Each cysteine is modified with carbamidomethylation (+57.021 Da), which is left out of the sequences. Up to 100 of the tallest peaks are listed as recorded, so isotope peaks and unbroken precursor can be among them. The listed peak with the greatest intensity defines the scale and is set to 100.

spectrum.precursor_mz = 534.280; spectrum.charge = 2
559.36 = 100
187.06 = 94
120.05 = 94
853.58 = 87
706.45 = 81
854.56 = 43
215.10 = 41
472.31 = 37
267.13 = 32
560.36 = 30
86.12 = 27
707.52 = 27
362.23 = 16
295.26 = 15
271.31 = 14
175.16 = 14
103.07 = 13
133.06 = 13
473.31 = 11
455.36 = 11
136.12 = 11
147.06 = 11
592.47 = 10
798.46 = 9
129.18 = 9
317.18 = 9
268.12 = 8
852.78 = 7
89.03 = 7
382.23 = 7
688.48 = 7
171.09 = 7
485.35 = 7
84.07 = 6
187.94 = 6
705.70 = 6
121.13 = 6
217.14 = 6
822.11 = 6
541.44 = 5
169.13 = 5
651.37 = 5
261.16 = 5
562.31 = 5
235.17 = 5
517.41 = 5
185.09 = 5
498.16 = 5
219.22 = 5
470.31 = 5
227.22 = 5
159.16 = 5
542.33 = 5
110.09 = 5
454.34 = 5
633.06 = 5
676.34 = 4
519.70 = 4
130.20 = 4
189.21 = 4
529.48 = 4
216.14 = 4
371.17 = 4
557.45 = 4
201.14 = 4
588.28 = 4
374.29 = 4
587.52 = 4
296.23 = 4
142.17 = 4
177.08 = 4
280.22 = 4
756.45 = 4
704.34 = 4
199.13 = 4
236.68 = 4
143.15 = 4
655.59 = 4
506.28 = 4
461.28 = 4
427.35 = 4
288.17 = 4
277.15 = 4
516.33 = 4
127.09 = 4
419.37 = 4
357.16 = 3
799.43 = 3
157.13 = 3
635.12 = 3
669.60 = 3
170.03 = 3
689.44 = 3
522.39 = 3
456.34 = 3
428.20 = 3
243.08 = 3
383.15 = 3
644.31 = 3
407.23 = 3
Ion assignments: 175.16 is y1, 288.17 is y2, 472.31 is y4, 559.36 is y5, 706.45 is y6, 853.58 is y7, 215.10 is b2, 362.23 is b3, 157.13 is y1-H2O, 454.34 is y4-H2O, 455.36 is y4-NH3, 187.06 is a2, 271.31 is y2-NH3 or y5-H2O++, 86.12 is imm. L/I, 120.05 is imm. F, 456.34 is y4-NH3 isotope, 473.31 is y4 isotope, 560.36 is y5 isotope, 707.52 is y6 isotope, 854.56 is y7 isotope
Assignment: DVFFSPSLR (confidence 99%)
PTMs: none
Elemental formula: C50H74N12O14
Calculated monoisotopic mass: 1066.5447 Da
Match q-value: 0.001

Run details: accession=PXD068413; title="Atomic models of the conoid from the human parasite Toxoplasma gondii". Taxonomy: Toxoplasma gondii. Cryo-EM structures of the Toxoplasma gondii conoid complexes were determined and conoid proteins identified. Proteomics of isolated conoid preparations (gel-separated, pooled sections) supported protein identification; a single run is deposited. Proteolysis: trypsin. Instrument of acquisition: Orbitrap Eclipse. Fragment tolerance: 0.5 m/z.